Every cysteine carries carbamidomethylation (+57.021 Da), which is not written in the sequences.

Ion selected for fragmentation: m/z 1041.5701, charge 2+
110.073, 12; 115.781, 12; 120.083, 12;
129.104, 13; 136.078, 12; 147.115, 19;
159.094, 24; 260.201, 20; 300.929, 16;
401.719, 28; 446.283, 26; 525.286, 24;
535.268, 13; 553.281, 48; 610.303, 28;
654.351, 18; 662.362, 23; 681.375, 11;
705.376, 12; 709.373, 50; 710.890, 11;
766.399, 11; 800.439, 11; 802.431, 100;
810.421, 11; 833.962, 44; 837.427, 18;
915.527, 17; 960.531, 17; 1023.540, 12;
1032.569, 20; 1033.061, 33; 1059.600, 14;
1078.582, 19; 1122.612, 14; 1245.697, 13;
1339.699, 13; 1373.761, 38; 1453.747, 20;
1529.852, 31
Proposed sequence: TSGGLHGVGASVVNALSEWLK
Conf.: confident
Close rivals: none in contention
PTMs: none | Precursor mass error: +16.8 ppm | Bonds covered: 13 of 20 | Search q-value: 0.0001 | Species: Brochothrix thermosphacta | Measured neutral mass: 2081.126 Da | Order not fixed by the main ion series: T1-L5, S11-V12, N14-A15, S17-E18
Labelled peaks: 110.073 is Imm-H, 129.104 is y_1-H2O, 147.115 is y_1, 159.094 is Imm-W, 260.201 is y_2, 446.283 is y_3, 525.286 is a_6, 535.268 is b_6-H2O, 553.281 is b_6, 610.303 is b_7, 654.351 is b_15++, 662.362 is y_5, 681.375 is a_8, 709.373 is b_8, 710.890 is b_16++, 766.399 is b_9, 810.421 is b_18-NH3++, 833.962 is y_16++, 837.427 is b_10, 960.531 is y_8, 1023.540 is b_12, 1032.569 is precursor-H2O++, 1033.061 is precursor-NH3++, 1059.600 is y_9, 1122.612 is b_13, 1245.697 is y_11, 1373.761 is y_13, 1529.852 is y_15

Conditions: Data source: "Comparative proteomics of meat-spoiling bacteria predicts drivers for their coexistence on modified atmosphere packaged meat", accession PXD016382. The sample: material: bacterial cells; medium: meat simulation medium; time: exponential growth phase. Enzymatic digestion was performed using trypsin. The spectra come from Q Exactive HF-X, and fragmentation was by HCD.